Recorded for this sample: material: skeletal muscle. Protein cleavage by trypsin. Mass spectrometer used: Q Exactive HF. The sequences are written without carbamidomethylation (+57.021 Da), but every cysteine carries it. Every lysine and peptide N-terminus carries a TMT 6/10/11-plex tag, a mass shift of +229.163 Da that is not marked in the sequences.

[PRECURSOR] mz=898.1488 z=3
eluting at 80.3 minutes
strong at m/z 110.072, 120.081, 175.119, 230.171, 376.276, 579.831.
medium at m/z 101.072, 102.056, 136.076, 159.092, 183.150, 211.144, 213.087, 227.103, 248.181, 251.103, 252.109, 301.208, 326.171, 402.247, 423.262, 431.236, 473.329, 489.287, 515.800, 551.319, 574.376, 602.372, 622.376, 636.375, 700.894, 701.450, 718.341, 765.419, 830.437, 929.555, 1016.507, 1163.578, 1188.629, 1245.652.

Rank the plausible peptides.
#1 KEEAGGAGLEEFWGELEVQR 90%

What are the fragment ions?
imm Q at 101.072; imm E at 102.056; imm F at 120.081; imm W at 159.092; y1 at 175.119; tag ion at 230.171; y3 at 402.247; b3(2+) at 423.262; b6(2+) at 515.800; b7(2+) at 551.319; b8(2+) at 579.831; b9(2+) at 636.375; b10(2+) at 700.894; b11(2+) at 765.419; y7 at 830.437; y8 at 1016.507; y9 at 1163.578

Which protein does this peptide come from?
Ryanodine receptor 1 (Ryr1, E9PZQ0), residues 4527 to 4546.